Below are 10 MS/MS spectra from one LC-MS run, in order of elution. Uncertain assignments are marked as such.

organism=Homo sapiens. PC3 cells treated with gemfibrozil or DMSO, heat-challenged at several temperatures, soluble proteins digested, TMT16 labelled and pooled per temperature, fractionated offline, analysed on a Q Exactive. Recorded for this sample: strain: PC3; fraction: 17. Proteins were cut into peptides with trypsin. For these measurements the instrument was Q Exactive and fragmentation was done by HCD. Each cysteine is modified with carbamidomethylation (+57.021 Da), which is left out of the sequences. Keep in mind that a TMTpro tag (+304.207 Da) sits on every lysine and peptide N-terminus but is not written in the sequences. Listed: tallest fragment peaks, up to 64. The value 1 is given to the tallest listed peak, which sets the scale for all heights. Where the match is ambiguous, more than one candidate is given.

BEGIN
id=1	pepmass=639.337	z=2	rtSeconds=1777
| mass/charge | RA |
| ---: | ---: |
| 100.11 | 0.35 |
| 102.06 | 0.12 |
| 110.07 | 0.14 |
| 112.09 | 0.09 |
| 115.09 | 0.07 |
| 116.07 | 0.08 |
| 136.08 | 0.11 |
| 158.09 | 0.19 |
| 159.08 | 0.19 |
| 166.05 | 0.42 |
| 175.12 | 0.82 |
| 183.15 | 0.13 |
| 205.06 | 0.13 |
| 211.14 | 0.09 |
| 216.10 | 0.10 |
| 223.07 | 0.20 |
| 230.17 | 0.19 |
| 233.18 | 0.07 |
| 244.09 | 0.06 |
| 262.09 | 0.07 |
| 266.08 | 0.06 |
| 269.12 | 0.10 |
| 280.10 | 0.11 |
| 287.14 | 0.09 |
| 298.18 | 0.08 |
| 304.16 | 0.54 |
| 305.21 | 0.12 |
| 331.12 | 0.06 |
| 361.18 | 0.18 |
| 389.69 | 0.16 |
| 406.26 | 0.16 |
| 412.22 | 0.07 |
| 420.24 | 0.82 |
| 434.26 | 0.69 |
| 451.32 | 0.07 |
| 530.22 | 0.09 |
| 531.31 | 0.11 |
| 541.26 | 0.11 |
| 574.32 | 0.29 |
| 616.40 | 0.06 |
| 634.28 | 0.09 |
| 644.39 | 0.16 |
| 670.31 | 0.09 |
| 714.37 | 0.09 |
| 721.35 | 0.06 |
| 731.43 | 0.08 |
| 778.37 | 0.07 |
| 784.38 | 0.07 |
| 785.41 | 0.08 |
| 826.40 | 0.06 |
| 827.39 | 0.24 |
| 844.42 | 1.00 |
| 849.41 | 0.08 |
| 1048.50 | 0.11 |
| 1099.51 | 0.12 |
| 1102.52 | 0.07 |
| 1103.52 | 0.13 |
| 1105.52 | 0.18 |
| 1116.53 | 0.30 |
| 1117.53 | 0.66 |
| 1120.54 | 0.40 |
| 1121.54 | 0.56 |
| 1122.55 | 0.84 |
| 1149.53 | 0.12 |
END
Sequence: EPLSNEER
Est. probability: 99%
Elemental formula: C47[13C]7H89N13[15N]2O20; Explained intensity: 39%
Peaks accounted for: 102.06 (imm. E); 112.09 (imm. R-NH3); 158.09 (y1-NH3+); 175.12 (y1+); 287.14 (y2-NH3+); 298.18 (internal-PLS); 304.16 (y2+); 305.21 (whole tag); 331.12 (internal-SNE); 406.26 (a1+); 412.22 (internal-PLSN); 434.26 (b1+); 530.22 (y4-NH3+); 531.31 (b2+); 541.26 (internal-PLSNE); 616.40 (a3+); 634.28 (y5+); 644.39 (b3+); 670.31 (internal-PLSNEE); 731.43 (b4+); 826.40 (y7-H2O+); 827.39 (y7-NH3+); 844.42 (y7+)

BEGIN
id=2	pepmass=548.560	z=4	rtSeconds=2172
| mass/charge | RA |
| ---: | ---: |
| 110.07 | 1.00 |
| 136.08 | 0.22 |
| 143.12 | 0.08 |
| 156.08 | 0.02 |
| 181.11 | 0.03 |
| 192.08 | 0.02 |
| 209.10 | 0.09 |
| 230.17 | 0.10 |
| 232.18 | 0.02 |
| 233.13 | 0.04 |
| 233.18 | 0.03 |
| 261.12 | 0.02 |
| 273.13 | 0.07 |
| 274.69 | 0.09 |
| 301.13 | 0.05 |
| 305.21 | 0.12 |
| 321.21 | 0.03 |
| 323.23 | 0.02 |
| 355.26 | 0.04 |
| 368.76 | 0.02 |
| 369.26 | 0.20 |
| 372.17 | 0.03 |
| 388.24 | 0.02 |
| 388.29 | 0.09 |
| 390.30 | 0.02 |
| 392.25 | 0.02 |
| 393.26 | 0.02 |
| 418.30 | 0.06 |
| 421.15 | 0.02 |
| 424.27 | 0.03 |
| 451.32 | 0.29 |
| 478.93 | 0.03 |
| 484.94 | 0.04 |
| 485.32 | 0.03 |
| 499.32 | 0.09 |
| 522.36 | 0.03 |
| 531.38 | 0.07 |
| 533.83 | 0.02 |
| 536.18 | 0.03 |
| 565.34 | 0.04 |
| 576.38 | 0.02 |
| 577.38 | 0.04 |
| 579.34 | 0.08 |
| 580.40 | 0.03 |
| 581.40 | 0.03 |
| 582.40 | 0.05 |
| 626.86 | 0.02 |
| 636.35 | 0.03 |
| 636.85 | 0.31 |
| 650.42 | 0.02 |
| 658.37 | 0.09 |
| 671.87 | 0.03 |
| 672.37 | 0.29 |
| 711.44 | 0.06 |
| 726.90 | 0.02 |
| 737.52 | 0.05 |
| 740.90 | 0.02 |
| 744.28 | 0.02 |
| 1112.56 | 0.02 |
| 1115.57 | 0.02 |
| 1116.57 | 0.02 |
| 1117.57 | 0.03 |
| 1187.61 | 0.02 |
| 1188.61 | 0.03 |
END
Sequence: KPYCN[+0.9840]AHYPK
Est. probability: 98%
Elemental formula: C82[13C]21H158N18[15N]6O25S; Explained intensity: 69%
Peaks accounted for: 110.07 (imm. H); 136.08 (imm. Y); 181.11 (internal-AH-CO); 209.10 (internal-AH); 233.13 (internal-PY-CO); 261.12 (internal-PY); 273.13 (internal-HY-CO); 274.69 (y2++); 301.13 (internal-HY); 305.21 (whole tag); 369.26 (b1++); 372.17 (internal-AHY); 421.15 (internal-PYC); 451.32 (y1+); 499.32 (b3++); 536.18 (internal-PYCN[+0.9840]); 579.34 (b4++); 636.85 (b5++); 672.37 (b6++); 711.44 (y3+); 737.52 (b1+); 740.90 (b7++); 744.28 (internal-PYCN[+0.9840]AH)

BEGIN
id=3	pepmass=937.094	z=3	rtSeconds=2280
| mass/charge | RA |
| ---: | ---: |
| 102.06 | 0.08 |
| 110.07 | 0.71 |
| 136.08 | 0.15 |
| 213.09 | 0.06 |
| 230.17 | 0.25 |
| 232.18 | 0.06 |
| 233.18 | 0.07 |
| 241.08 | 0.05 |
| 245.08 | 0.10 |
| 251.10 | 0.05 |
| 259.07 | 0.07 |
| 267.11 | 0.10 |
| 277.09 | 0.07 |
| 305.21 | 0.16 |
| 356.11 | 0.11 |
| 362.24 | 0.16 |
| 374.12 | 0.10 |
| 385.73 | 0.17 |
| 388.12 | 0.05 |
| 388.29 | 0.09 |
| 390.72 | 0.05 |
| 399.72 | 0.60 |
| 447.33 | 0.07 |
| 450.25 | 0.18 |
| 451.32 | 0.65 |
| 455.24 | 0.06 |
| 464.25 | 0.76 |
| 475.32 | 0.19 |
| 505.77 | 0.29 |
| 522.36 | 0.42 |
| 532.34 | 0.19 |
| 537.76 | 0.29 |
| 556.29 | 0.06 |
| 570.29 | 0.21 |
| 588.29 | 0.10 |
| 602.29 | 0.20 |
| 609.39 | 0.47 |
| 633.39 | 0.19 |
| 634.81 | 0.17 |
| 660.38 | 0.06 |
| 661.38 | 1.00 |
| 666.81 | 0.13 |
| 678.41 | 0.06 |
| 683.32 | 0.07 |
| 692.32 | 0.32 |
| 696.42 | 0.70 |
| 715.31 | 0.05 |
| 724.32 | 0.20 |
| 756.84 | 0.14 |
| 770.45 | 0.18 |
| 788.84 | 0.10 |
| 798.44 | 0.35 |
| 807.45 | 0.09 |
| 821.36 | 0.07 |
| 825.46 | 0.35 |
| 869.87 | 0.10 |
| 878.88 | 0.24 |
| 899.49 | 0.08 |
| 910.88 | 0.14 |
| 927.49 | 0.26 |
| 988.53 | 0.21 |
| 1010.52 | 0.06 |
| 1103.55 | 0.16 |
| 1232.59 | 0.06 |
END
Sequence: GLGEHEM[+15.9949]EEDEEDYESSAK picked at isotope +1
Est. probability: 99%
Elemental formula: C104[13C]14H180N24[15N]4O48S; Explained intensity: 78%
Peaks accounted for: 102.06 (imm. E); 110.07 (imm. H); 136.08 (imm. Y); 245.08 (internal-ED); 259.07 (internal-EM[+15.9949]-H2O); 267.11 (internal-EH); 277.09 (internal-EM[+15.9949]); 305.21 (whole tag); 356.11 (internal-EED-H2O); 362.24 (b1+); 374.12 (internal-EED); 390.72 (b5-H2O++); 399.72 (b5++); 447.33 (a2+); 451.32 (y1+); 455.24 (b6-H2O++); 464.25 (b6++); 475.32 (b2+); 522.36 (y2+); 532.34 (b3+); 537.76 (b7++); 602.29 (b8++); 609.39 (y3+); 633.39 (a4+); 661.38 (b4+); 666.81 (b9++); 678.41 (y4-H2O+); 696.42 (y4+); 715.31 (b10-H2O++); 724.32 (b10++); 770.45 (a5+); 788.84 (b11++); 798.44 (b5+); 807.45 (y5-H2O+); 825.46 (y5+); 899.49 (a6+); 910.88 (b13++); 927.49 (b6+); 988.53 (y6+); 1010.52 (b7-CH4SO+); 1103.55 (y7+); 1232.59 (y8+)

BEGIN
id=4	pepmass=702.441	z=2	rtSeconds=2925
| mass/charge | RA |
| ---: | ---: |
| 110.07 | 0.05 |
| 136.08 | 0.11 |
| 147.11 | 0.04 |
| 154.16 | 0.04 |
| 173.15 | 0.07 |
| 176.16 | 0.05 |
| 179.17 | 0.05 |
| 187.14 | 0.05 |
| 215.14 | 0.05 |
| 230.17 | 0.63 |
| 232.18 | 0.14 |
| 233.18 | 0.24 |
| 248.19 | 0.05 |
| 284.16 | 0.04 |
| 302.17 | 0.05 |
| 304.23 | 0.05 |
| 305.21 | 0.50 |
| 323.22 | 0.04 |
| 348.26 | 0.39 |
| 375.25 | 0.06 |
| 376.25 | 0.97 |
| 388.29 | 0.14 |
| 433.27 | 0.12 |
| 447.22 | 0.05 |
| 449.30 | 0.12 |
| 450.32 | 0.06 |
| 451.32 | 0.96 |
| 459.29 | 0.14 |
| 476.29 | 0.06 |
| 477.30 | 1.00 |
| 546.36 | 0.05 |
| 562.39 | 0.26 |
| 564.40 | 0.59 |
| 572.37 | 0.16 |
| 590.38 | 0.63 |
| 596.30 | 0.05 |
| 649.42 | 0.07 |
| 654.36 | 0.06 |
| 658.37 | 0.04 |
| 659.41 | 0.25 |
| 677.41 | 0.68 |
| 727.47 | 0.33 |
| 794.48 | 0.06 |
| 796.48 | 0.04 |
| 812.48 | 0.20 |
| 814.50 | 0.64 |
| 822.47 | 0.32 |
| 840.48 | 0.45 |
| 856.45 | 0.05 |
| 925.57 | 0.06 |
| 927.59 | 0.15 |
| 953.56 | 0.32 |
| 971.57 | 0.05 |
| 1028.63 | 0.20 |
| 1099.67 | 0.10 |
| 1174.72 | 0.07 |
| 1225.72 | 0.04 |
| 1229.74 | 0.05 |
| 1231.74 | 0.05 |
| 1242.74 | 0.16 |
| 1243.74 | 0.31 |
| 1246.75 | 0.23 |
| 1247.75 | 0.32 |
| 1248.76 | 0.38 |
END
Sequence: ATISYLK
Est. probability: 99%
Elemental formula: C53[13C]14H112N10[15N]4O17; Explained intensity: 71%
Peaks accounted for: 136.08 (imm. Y); 187.14 (internal-TI-CO); 215.14 (internal-TI); 284.16 (internal-TIS-H2O); 302.17 (internal-TIS); 305.21 (whole tag); 348.26 (a1+); 376.25 (b1+); 449.30 (a2+); 451.32 (y1+); 459.29 (b2-H2O+); 477.30 (b2+); 562.39 (a3+); 564.40 (y2+); 572.37 (b3-H2O+); 590.38 (b3+); 649.42 (a4+); 659.41 (b4-H2O+); 677.41 (b4+); 727.47 (y3+); 796.48 (y4-H2O+); 812.48 (a5+); 814.50 (y4+); 822.47 (b5-H2O+); 840.48 (b5+); 925.57 (a6+); 927.59 (y5+); 953.56 (b6+); 1028.63 (y6+)

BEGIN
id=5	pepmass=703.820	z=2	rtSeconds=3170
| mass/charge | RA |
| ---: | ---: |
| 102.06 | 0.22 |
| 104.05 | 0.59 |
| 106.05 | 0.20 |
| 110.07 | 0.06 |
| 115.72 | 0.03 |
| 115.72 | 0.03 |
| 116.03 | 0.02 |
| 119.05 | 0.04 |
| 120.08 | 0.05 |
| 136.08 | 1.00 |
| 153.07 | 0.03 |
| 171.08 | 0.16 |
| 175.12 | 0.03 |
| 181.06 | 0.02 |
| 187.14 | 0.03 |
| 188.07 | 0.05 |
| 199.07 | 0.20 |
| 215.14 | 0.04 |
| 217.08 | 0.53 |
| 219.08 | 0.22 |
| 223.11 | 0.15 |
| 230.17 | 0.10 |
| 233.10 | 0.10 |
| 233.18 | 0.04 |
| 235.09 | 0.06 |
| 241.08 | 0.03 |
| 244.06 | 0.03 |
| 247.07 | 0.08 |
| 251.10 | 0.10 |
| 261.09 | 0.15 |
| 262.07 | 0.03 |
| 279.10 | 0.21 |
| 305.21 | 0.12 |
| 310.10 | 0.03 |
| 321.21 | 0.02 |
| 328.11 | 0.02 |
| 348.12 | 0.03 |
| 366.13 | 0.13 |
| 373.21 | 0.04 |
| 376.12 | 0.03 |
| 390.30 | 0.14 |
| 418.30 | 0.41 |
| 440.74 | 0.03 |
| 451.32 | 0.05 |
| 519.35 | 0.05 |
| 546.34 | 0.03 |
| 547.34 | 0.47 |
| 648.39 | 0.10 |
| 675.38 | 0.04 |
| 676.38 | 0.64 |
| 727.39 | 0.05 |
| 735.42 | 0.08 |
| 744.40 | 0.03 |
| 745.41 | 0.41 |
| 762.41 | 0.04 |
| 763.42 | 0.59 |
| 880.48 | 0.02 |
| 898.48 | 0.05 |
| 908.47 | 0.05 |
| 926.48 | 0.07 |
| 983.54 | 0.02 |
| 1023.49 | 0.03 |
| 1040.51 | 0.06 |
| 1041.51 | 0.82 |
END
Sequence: LEESYDMES
Est. probability: 99%
Elemental formula: C53[13C]7H92N10[15N]2O24S; Explained intensity: 84%
Peaks accounted for: 102.06 (imm. E); 104.05 (imm. M); 106.05 (y1+); 136.08 (imm. Y); 217.08 (y2-H2O+); 219.08 (internal-DM-CO); 223.11 (internal-SY-CO); 233.10 (internal-ME-CO); 235.09 (y2+); 247.07 (internal-DM); 251.10 (internal-SY); 261.09 (internal-ME); 279.10 (internal-YD); 305.21 (whole tag); 348.12 (y3-H2O+); 366.13 (y3+); 376.12 (internal-DME); 390.30 (a1+); 418.30 (b1+); 519.35 (a2+); 547.34 (b2+); 648.39 (a3+); 676.38 (b3+); 735.42 (a4+); 745.41 (b4-H2O+); 763.42 (b4+); 898.48 (a5+); 908.47 (b5-H2O+); 926.48 (b5+); 1023.49 (b6-H2O+); 1041.51 (b6+)

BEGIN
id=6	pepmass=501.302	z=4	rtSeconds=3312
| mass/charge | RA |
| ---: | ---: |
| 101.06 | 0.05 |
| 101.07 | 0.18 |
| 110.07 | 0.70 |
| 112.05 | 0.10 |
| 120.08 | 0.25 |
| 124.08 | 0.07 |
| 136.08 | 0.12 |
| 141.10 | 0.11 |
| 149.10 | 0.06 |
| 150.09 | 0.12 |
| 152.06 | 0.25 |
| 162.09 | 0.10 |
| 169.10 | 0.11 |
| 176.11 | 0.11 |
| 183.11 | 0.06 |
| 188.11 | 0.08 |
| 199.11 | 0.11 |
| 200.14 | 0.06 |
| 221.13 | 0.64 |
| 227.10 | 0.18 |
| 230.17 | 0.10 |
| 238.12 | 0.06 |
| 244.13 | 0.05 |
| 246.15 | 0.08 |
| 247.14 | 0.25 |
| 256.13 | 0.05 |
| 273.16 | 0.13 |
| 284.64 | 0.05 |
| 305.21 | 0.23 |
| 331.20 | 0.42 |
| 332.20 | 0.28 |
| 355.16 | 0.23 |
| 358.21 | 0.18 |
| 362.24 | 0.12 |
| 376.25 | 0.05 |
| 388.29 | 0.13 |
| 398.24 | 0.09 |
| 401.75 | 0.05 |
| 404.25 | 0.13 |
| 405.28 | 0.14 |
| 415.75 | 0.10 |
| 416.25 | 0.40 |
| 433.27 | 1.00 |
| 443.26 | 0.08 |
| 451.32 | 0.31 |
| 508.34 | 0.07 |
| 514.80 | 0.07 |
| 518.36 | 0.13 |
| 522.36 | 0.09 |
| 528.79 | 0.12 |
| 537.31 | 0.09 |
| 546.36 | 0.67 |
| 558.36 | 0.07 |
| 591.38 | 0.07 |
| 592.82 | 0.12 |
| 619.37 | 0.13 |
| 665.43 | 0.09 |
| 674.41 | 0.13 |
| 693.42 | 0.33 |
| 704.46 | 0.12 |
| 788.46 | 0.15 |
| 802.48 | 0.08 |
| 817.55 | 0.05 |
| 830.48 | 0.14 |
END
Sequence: AGLQMKSPEK picked at isotope +1
Est. probability: 65%
Peaks accounted for: 101.07 (imm. Q); 305.21 (whole tag); 376.25 (b1+); 405.28 (a2+); 433.27 (b2+); 443.26 (y6+++); 451.32 (y1+); 518.36 (a3+); 546.36 (b3+); 674.41 (b4+)

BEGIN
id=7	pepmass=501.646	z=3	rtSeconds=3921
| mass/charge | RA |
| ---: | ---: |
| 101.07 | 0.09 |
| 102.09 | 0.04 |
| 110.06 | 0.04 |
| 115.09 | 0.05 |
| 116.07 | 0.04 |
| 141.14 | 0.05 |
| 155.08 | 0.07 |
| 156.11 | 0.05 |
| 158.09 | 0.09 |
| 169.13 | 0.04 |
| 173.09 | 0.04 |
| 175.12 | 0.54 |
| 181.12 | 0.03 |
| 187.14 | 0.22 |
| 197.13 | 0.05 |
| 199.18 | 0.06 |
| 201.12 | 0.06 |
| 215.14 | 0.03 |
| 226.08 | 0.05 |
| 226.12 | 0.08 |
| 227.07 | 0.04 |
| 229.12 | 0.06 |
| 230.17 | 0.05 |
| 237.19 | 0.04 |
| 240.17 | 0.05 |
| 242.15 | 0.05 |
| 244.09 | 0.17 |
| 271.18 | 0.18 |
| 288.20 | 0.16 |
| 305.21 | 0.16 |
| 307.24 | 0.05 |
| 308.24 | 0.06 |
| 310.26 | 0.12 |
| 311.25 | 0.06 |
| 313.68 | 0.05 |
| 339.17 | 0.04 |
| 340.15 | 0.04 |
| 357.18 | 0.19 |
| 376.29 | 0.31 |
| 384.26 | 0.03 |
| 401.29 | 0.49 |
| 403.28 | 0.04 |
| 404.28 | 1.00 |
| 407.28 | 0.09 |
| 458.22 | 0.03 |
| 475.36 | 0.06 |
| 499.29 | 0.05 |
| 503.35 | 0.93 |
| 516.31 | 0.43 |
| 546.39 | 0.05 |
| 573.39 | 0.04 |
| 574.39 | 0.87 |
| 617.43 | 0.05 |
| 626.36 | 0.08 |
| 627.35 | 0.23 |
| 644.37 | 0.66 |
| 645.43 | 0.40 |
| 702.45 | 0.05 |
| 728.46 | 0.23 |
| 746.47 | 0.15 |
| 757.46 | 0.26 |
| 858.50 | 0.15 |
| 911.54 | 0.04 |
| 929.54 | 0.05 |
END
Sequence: VVAATLQDIIR
Est. probability: 99%
Elemental formula: C61[13C]7H120N16[15N]2O19; Explained intensity: 87%
Peaks accounted for: 101.07 (imm. Q); 155.08 (internal-AT-H2O); 158.09 (y1-NH3+); 173.09 (internal-AT); 175.12 (y1+); 187.14 (internal-TL-CO); 197.13 (internal-TL-H2O); 201.12 (internal-DI-CO); 215.14 (internal-TL); 229.12 (internal-DI); 242.15 (internal-LQ); 244.09 (internal-QD); 271.18 (y2-NH3+); 288.20 (y2+); 305.21 (whole tag); 313.68 (y5-H2O++); 357.18 (internal-LQD); 376.29 (a1+); 384.26 (y3-NH3+); 401.29 (y3+); 404.28 (b1+); 458.22 (internal-TLQD); 475.36 (a2+); 499.29 (y4-NH3+); 503.35 (b2+); 516.31 (y4+); 546.39 (a3+); 574.39 (b3+); 617.43 (a4+); 626.36 (y5-H2O+); 627.35 (y5-NH3+); 644.37 (y5+); 645.43 (b4+); 728.46 (b5-H2O+); 746.47 (b5+); 757.46 (y6+); 858.50 (y7+); 911.54 (y8-H2O+); 929.54 (y8+)

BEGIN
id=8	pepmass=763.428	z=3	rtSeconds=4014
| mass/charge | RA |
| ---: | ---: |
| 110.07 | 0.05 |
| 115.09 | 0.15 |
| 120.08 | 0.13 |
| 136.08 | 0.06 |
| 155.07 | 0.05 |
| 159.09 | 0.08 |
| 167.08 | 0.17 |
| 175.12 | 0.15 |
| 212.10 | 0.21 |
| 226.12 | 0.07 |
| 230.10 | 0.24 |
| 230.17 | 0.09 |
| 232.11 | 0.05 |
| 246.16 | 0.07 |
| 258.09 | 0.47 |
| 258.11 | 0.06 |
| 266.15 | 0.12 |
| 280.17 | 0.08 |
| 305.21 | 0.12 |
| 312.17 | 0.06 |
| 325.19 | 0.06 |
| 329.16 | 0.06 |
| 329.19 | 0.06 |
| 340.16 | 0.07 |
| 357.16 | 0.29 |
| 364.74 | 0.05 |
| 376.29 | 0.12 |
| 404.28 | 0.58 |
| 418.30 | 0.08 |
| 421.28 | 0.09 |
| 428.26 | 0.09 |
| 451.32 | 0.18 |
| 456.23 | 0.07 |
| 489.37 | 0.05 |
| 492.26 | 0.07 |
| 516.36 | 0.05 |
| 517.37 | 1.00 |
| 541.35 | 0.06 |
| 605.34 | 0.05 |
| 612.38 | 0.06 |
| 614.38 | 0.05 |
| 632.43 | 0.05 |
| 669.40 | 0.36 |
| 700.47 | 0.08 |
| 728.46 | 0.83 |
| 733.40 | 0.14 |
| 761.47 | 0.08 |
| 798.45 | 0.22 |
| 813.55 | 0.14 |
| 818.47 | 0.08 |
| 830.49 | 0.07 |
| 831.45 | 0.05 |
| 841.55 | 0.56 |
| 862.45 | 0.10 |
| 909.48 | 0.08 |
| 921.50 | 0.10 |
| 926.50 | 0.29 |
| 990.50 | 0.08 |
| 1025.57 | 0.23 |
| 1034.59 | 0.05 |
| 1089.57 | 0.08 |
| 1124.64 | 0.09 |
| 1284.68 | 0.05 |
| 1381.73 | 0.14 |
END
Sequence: VLPNLPCVVQEGAIVM[+15.9949]AR picked at isotope +2
Est. probability: 99%
Elemental formula: C94[13C]7H173N25[15N]2O28S2; Explained intensity: 76%
Peaks accounted for: 175.12 (y1+); 212.10 (internal-PN); 230.10 (internal-PC-CO); 246.16 (y2+); 258.09 (internal-PC); 258.11 (internal-QE); 305.21 (whole tag); 325.19 (internal-LPN); 329.19 (y3-CH4SO+); 357.16 (internal-PCV); 376.29 (a1+); 404.28 (b1+); 428.26 (y4-CH4SO+); 456.23 (internal-PCVV); 489.37 (a2+); 492.26 (y4+); 517.37 (b2+); 541.35 (y5-CH4SO+); 605.34 (y5+); 612.38 (y6-CH4SO+); 669.40 (y7-CH4SO+); 700.47 (a4+); 728.46 (b4+); 733.40 (y7+); 798.45 (y8-CH4SO+); 813.55 (a5+); 841.55 (b5+); 862.45 (y8+); 926.50 (y9-CH4SO+); 990.50 (y9+); 1025.57 (y10-CH4SO+); 1089.57 (y10+); 1124.64 (y11-CH4SO+); 1284.68 (y12-CH4SO+); 1381.73 (y13-CH4SO+)

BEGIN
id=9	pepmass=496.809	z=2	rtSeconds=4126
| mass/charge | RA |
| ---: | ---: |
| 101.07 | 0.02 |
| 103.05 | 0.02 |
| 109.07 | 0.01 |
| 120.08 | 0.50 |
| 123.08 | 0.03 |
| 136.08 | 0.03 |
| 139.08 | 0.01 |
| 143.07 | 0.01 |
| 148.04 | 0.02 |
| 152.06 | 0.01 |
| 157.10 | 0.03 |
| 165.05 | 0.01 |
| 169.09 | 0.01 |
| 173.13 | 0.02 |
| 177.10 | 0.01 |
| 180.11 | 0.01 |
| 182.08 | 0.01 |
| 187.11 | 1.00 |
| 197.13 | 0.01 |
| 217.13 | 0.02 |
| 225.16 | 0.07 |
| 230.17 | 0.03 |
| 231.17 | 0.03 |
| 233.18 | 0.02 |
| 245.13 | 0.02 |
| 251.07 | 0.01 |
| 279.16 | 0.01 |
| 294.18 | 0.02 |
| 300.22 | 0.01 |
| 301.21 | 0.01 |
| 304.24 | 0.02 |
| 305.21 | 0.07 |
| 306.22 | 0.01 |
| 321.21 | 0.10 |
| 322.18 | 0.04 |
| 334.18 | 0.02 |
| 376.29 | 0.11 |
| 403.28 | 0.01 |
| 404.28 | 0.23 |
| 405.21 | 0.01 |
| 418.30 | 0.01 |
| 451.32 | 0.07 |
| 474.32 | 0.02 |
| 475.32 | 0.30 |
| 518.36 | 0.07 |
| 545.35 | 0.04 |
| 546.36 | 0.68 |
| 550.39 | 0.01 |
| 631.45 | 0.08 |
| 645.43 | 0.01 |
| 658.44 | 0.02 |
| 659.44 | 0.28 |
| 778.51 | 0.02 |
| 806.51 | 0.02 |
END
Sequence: VAALFPA
Est. probability: 85%
Elemental formula: C42[13C]7H78N8[15N]2O11; Explained intensity: 80%
Peaks accounted for: 120.08 (imm. F); 187.11 (y2+); 217.13 (internal-FP-CO); 245.13 (internal-FP); 305.21 (whole tag); 334.18 (y3+); 376.29 (a1+); 404.28 (b1+); 475.32 (b2+); 518.36 (a3+); 546.36 (b3+); 631.45 (a4+); 659.44 (b4+); 778.51 (a5+); 806.51 (b5+)

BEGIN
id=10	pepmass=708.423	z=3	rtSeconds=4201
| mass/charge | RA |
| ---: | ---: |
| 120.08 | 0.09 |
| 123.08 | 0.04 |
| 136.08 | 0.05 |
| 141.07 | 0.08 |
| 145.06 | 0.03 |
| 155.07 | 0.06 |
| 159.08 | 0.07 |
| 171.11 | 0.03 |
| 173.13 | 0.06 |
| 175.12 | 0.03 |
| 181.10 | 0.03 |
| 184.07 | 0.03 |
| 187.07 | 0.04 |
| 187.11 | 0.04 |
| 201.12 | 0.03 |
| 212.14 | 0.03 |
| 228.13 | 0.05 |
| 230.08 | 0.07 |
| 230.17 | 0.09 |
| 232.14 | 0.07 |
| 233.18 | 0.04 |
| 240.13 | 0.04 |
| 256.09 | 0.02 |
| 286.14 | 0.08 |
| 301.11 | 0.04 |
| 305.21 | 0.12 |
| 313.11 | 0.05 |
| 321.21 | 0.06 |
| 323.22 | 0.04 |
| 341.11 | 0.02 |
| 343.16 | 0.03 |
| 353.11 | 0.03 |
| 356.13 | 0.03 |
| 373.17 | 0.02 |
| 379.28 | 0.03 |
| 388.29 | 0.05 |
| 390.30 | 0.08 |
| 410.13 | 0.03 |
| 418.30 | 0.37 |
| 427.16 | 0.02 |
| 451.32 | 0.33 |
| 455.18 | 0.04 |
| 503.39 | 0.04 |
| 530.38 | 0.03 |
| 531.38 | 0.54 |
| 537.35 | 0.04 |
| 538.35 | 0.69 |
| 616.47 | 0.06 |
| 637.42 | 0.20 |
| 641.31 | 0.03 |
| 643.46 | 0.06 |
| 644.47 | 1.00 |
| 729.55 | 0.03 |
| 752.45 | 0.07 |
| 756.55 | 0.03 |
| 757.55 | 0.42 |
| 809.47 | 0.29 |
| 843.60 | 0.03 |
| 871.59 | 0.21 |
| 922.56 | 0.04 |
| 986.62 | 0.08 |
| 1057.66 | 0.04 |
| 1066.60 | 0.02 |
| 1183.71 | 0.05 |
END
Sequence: LLLINN[+0.9840]AGSLGDVSK
Est. probability: 98%
Elemental formula: C82[13C]14H165N19[15N]4O29; Explained intensity: 80%
Peaks accounted for: 145.06 (internal-GS); 159.08 (internal-N[+0.9840]A-CO); 171.11 (internal-LG); 173.13 (internal-SL-CO); 187.07 (internal-N[+0.9840]A); 187.11 (internal-VS); 201.12 (internal-SL); 228.13 (internal-IN); 230.08 (internal-NN[+0.9840]); 286.14 (internal-LGD); 301.11 (internal-NN[+0.9840]A); 305.21 (whole tag); 343.16 (internal-INN[+0.9840]); 373.17 (internal-SLGD); 390.30 (a1+); 418.30 (b1+); 451.32 (y1+); 503.39 (a2+); 531.38 (b2+); 538.35 (y2+); 616.47 (a3+); 637.42 (y3+); 644.47 (b3+); 729.55 (a4+); 752.45 (y4+); 757.55 (b4+); 809.47 (y5+); 843.60 (a5+); 871.59 (b5+); 922.56 (y6+); 986.62 (b6+); 1057.66 (b7+); 1066.60 (y8+); 1183.71 (b9-H2O+)